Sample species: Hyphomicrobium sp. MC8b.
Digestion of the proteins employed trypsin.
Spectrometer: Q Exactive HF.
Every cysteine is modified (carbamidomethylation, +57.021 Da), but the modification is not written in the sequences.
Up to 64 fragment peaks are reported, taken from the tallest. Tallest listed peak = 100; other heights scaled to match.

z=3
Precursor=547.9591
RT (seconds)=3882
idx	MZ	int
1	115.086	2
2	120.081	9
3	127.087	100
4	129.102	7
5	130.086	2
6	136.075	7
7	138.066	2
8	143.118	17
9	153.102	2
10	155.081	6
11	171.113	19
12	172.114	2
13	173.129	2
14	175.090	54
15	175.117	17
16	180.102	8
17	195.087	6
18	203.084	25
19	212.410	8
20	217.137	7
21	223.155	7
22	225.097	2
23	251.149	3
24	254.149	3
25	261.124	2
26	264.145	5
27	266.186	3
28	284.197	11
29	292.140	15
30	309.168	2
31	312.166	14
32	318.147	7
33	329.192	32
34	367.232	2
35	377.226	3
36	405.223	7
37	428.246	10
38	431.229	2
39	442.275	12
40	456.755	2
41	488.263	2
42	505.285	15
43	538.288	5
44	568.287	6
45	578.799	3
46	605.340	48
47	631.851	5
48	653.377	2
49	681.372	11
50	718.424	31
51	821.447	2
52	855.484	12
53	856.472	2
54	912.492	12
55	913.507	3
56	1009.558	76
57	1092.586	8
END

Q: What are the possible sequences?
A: AMLGIM[+15.9949]PGHIYLPGR (prob. 99%)

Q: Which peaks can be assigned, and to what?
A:
127.087	PG-CO internal
136.075	imm(Y)
143.118	LG-CO internal
155.081	PG internal
171.113	LG internal
172.114	LG internal isotope
175.090	a(2)
175.117	y(1)
195.087	GH internal
203.084	b(2)
223.155	HI-CO internal
251.149	HI internal
261.124	IM[+15.9949] internal
284.197	LGI internal
292.140	PGH internal
312.166	y(3)-NH3
318.147	GIM[+15.9949] internal
329.192	y(3)
405.223	PGHI internal
428.246	y(7)++
431.229	LGIM[+15.9949] internal
442.275	y(4)
456.755	y(8)++
505.285	y(9)++
568.287	PGHIY internal
578.799	y(10)++
605.340	y(5)
681.372	PGHIYL internal
718.424	y(6)
855.484	y(7)
1009.558	y(9)
1092.586	y(10)-CH4SO

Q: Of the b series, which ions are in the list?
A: b2.

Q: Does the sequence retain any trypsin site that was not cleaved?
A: Missed cleavages: none.

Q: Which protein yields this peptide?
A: Succinate--CoA ligase [ADP-forming] subunit alpha (sucD, A0A1I7NRM8, Hyphomicrobium facile), residues 137 to 151; number of other genes with the same peptide: 1.